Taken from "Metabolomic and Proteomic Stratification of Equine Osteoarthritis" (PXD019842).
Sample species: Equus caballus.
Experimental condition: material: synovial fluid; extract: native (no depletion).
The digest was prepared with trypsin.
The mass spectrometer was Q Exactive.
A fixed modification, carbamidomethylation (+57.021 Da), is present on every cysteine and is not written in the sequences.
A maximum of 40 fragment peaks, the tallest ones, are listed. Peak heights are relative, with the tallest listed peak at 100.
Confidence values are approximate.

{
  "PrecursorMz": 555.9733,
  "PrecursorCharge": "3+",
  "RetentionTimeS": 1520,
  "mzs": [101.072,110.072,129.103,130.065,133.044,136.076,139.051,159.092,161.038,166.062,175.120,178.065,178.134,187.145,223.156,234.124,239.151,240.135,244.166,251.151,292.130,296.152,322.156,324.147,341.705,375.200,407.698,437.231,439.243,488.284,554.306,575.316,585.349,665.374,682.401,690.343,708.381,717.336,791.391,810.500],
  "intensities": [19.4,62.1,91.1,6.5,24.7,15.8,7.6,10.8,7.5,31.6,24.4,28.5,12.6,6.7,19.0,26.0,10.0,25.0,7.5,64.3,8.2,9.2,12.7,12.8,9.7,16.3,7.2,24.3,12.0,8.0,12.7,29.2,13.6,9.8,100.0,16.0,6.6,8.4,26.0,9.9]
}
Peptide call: LHWYQQKPGQRPK
Estimated probability: 99%
Molecular formula: C77H116N24O18; Monoisotopic mass: 1664.8899 Da; Matched intensity: 59%; Bonds covered: 6 of 12; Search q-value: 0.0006; Source protein: Ig-like domain-containing protein (F6TED1); Protein positions: 63-75; Species: Equus caballus; Measured neutral mass: 1664.898 Da; Order not shown by the fragments: L1-H2, Y4-Q6, G9-R11, P12-K13
Peak identities:
244.166 y2
585.349 y5
682.401 y6
341.705 y6++
810.500 y7
708.381 y11++
251.151 b2
437.231 b3
129.103 y1-H2O
665.374 y6-NH3
223.156 a2
292.130 int. YQ
296.152 int. HW-CO
324.147 int. HW
439.243 int. PGQR
101.072 imm Q
110.072 imm H
136.076 imm Y
159.092 imm W